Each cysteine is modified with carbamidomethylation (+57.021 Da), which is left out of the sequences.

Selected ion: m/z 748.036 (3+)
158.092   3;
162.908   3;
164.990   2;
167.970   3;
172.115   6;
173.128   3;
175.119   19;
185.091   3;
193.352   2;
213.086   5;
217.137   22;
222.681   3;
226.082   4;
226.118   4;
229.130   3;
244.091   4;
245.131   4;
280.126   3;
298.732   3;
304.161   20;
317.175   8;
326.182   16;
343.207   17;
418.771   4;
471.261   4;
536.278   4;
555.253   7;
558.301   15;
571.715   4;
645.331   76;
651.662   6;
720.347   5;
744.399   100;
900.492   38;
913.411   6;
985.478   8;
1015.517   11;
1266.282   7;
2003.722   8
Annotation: y1 = 175.12; y3 = 343.21; y4 = 471.26; y5 = 558.30; y6 = 645.33; y7 = 744.40; y9 = 900.49; y10 = 1015.52; b10 = 985.48; y1-NH3 = 158.09; y2-NH3 = 229.13; y3-NH3 = 326.18; int. QP = 226.12; int. QD = 244.09
Call: LKGGGQSWGNNQDGVVSSQPAR
How sure: very likely
Modified residues: none
Theoretical neutral mass: 2241.0887 Da
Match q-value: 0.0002
Residues whose order the peaks leave open: L1-N10, N11-Q12, G14-V15, P20-A21

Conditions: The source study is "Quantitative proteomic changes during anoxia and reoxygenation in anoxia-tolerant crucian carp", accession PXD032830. The protease here was trypsin. Instrument for these spectra: Q Exactive.